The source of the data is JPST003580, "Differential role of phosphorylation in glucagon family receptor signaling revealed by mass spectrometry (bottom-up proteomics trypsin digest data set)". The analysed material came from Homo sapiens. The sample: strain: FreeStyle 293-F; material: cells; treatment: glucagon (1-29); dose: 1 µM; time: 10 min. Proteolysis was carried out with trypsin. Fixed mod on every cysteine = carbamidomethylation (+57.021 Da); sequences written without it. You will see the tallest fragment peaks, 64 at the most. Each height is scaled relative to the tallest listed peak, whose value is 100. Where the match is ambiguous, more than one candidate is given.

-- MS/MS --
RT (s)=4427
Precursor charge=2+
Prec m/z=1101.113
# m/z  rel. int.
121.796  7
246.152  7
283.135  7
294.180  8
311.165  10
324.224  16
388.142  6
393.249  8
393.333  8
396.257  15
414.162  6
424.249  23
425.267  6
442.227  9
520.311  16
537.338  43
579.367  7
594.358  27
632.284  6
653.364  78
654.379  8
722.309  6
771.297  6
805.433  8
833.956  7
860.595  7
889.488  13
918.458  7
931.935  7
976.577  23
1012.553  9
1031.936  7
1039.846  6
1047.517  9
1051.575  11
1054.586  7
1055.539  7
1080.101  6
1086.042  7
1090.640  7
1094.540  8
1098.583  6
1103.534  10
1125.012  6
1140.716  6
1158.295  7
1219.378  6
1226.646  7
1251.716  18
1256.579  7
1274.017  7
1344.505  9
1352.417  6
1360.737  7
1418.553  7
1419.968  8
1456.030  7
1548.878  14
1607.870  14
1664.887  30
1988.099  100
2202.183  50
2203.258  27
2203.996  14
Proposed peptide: VNPILGPQMFQPILPYVFK, 99%
Backbone bonds with an ion: 10 of 18 | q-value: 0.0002 | Protein match: Importin-11 (IPO11, Q9UI26) | Protein positions: 758-776
Peak annotations:
y2: 294.180
y3: 393.249
a4: 396.257
b4: 424.249
b5-NH3: 520.311
b5: 537.338
b6: 594.358
int PQMFQ: 632.284
y5: 653.364
y15++: 889.488
y8: 976.577
y18++: 1051.575
y10: 1251.716
y13: 1607.870
y14: 1664.887
y17: 1988.099